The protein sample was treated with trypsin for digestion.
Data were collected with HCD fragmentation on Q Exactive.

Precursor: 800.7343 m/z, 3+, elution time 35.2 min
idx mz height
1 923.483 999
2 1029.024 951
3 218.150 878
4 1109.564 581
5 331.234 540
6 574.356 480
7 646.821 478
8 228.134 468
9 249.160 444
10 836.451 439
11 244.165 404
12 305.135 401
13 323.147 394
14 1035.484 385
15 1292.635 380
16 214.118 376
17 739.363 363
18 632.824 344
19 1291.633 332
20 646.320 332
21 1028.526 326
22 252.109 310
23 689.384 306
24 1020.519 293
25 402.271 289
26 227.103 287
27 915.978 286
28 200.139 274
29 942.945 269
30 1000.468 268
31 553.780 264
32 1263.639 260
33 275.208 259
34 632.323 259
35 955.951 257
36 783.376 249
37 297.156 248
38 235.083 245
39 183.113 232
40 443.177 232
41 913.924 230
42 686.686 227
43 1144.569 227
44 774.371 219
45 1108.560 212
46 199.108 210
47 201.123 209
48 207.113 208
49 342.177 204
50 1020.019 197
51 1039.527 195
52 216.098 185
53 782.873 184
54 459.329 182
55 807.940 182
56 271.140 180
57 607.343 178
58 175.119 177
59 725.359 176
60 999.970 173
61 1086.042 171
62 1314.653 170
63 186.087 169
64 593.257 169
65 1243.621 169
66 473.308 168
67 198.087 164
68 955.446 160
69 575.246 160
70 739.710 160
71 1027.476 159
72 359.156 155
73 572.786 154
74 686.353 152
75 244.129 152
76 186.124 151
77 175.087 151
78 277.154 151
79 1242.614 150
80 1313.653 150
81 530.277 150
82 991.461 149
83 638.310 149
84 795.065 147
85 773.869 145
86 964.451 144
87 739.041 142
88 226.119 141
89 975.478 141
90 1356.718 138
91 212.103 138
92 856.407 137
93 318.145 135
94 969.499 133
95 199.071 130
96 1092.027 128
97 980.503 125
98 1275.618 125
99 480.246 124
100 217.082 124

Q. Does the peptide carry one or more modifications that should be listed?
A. No reportable modification.

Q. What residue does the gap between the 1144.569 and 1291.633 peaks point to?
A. Peak-to-peak difference 147.064; matches phenylalanine (F), residue mass 147.068.

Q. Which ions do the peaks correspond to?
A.
y2 +AK	218.150
y3 +L	331.234
y4 +A	402.271
y5 +A	473.308
y6 +T	574.356
y7 +D	689.384
y8 +F	836.451
y9 +S	923.483
y10 +W	1109.564
y12 +GF	1313.653
y17^2	975.478
y18^2 +K	1039.527
y19^3 +H	739.041
b2 +NA	186.087
b3 +H	323.147
b5 +KR	607.343
b10	1144.569
b10^2	572.786
b11 +F	1291.633
b11^2	646.320
b12^2 +W	739.363
b13^2 +S	782.873
b14^2 +F	856.407
b15^2 +D	913.924
b16^2 +T	964.451
b17^2 +A	999.970
b18^2 +A	1035.484
b19^2 +L	1092.027
y2-H2O	200.139
y2-NH3	201.123
b3-H2O	305.135
b13-H2O^2	773.869
b16-H2O^2	955.446
b17-NH3^2	991.461
a11	1263.639
prec-NH3^3	795.065
int. DT-H2O	199.071
int. DT	217.082
int. TAA-H2O	226.119
int. TAA	244.129
int. PGY	318.145
int. DTAA	359.156
b11^2 M+1	646.821
b13-H2O^2 M+1	774.371
b13^2 M+1	783.376
b16-H2O^2 M+1	955.951
b17^2 M+1	1000.468
b11 M+1	1292.635
y12 M+1	1314.653

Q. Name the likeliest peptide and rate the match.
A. NAHKRPGYYGFWSFDTAALAK, probability 99%